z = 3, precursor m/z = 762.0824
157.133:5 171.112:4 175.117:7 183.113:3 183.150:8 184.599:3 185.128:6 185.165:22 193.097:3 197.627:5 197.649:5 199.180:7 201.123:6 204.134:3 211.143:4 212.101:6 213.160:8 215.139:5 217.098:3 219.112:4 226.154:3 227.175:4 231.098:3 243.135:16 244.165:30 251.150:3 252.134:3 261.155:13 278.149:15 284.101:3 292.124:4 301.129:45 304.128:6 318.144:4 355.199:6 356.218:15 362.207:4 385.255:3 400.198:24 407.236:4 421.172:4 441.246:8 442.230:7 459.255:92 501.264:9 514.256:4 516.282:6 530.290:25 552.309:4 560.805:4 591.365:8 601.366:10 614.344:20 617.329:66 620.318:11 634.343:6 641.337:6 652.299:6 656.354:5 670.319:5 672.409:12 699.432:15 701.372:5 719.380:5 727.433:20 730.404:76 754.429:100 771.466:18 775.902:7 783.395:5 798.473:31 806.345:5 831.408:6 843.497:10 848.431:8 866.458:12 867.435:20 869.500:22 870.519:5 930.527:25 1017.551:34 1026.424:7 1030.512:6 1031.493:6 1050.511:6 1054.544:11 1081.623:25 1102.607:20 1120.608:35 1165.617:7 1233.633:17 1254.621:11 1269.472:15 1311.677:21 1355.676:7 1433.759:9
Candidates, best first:
1. LGVHIAYPPTAFSSILSAPTNK, confident, 99%
Chemical formula: C106H166N26O30
Mass error: -0.4 ppm
Backbone bonds with an ion: 15 of 21
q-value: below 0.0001
Order not fixed by the main ion series: L1-G2, V3-H4, I5-A6, P9-A11, N21-K22
Fragment ions:
ion	m/z
b7	754.43
y4	459.26
y7	730.40
y6	617.33
b11	1120.61
y10	1017.55
y5	530.29
y9	930.53
b11-H2O	1102.61
y2	261.16
y8	843.50
y14	1433.76
y4-H2O	441.25
b6	591.37
internal-IL-CO	199.18
y4-NH3	442.23
b10-H2O^2	516.28
b12^2	634.34
internal-SI	201.12
internal-IA	185.13
internal-IA-CO	157.13
y3	362.21
b11^2	560.81
b4	407.24
b2	171.11
internal-IL	227.18
internal-AF	219.11
internal-HI	251.15
internal-SI-H2O	183.11
Probable second peptide in the scan: AGYQEQEGYENFAALLEQPK (3+), giving y2 244.17, y4 501.26, y5 614.34, y6 727.43, y7 798.47, y8 869.50

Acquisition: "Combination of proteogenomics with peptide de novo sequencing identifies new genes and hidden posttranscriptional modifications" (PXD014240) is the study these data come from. The sample material stems from Sordaria macrospora. The sample: strain: R19027 (wild type); genotype: wild type; genome: PRJNA391581; material: mycelium; time: 7 days; medium: BMM liquid medium; method: trypsin digestion, pH 8. Proteins were proteolysed with trypsin.